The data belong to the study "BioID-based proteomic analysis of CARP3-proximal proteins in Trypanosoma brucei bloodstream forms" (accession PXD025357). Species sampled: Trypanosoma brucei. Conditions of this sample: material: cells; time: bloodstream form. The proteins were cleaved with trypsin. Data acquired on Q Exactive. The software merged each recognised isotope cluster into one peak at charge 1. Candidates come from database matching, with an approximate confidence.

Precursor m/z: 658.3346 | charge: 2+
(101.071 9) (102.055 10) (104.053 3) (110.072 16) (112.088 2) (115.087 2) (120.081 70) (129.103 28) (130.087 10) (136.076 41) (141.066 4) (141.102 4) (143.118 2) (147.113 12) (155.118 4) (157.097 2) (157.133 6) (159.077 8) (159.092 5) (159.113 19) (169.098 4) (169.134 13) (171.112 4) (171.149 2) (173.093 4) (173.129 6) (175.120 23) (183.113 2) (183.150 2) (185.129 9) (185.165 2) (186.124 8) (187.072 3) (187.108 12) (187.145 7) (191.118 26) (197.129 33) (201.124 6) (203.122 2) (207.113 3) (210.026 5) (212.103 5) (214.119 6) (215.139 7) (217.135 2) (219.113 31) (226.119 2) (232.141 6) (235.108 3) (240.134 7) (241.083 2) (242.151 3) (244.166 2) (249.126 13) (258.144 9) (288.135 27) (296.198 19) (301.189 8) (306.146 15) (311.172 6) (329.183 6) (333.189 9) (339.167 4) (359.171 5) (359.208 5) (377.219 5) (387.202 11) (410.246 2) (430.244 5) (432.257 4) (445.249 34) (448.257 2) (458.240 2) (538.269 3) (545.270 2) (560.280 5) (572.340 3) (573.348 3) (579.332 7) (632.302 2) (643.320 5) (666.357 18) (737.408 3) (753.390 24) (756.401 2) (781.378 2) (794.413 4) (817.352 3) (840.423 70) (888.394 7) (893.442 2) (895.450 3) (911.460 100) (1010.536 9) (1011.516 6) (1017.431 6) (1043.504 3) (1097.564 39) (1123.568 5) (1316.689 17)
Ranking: {"FASVASSSFVTGR": "99%"}
Mods: none
Theoretical neutral mass: 1314.6568 Da
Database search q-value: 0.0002
Protein match: VPS9 domain-containing protein (Tb10.6k15.0260, Q389X4)
Measured neutral mass: 1314.655 Da
Order not shown by the fragments: F1-A2
Identified fragments:
| m/z | ion |
|---|---|
| 112.09 | immonium R-NH3 |
| 120.08 | immonium F |
| 141.07 | AS-H2O internal |
| 143.12 | VA-CO internal |
| 159.08 | AS internal |
| 159.11 | SV-CO internal |
| 169.10 | SV-H2O internal |
| 171.11 | VA internal |
| 173.13 | VT-CO internal |
| 175.12 | y1 |
| 183.11 | VT-H2O internal |
| 187.11 | SV internal |
| 191.12 | a2 |
| 201.12 | VT internal |
| 207.11 | SF-CO internal |
| 219.11 | b2 |
| 232.14 | y2 |
| 235.11 | SF internal |
| 240.13 | ASV-H2O internal |
| 258.14 | ASV internal |
| 288.14 | b3-H2O |
| 306.15 | b3 |
| 329.18 | ASVA internal |
| 333.19 | y3 |
| 387.20 | b4-H2O |
| 432.26 | y4 |
| 458.24 | b5-H2O |
| 545.27 | b6-H2O |
| 579.33 | y5 |
| 632.30 | b7-H2O |
| 666.36 | y6 |
| 753.39 | y7 |
| 840.42 | y8 |
| 893.44 | y9-H2O |
| 911.46 | y9 |
| 1010.54 | y10 |
| 1097.56 | y11 |